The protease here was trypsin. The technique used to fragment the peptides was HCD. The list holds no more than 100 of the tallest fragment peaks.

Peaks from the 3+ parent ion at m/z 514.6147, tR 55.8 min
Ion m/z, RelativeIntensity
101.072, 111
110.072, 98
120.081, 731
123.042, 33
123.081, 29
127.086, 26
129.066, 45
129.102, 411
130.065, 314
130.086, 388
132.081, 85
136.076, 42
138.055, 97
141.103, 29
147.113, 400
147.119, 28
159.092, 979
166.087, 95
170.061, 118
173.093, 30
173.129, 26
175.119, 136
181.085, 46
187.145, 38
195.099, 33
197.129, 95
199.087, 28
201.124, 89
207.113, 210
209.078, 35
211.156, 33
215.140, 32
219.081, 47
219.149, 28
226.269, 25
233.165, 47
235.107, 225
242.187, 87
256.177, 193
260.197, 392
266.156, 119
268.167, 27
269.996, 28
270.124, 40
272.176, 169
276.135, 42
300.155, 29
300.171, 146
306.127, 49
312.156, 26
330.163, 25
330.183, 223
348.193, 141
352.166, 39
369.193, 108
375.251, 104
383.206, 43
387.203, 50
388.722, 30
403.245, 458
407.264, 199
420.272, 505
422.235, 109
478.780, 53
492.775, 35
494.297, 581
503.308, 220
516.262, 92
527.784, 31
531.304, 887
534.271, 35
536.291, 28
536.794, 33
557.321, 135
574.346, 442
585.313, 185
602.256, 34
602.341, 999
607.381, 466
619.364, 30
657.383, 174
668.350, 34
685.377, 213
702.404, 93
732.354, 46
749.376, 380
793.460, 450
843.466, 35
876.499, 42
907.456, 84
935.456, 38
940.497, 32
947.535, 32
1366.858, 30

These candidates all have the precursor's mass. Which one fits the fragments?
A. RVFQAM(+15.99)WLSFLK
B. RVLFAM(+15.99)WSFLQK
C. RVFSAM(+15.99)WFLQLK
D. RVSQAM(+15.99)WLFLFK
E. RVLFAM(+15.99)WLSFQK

A, i.e. RVFQAM(+15.99)WLSFLK.

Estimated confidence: 99%
Annotation: 602.341 b5 | 159.092 immonium W | 531.304 b4 | 120.081 b2-NH3(2+) | 494.297 y4 | 607.381 y5 | 403.245 b3 | 793.460 y6 | 574.346 a5 | 129.102 y1-H2O | 147.113 y1 | 260.197 y2 | 130.086 y1-NH3 | 749.376 b6 | 235.107 internal-SF | 330.183 internal-LSF-H2O | 503.308 a4 | 685.377 b6-CH4SO | 207.113 internal-SF-CO | 407.264 y3 | 256.177 b2 | 585.313 b5-NH3 | 272.176 internal-WL-CO | 300.171 internal-WL | 348.193 internal-LSF | 266.156 b4(2+) | 101.072 immonium Q | 369.193 internal-WLS-H2O | 375.251 a3 | 516.262 b8-NH3(2+) | 201.124 internal-LS | 242.187 y2-H2O | 907.456 a7 | 387.203 internal-WLS | 219.081 internal-AM(+15.99) | 732.354 b6-NH3 | 276.135 internal-FQ | 876.499 y7-CH4SO | 935.456 b7 | 534.271 internal-WLSF | 947.535 y8-CH4SO | 940.497 y7 | 388.722 y6-NH3(2+) | 173.129 internal-LS-CO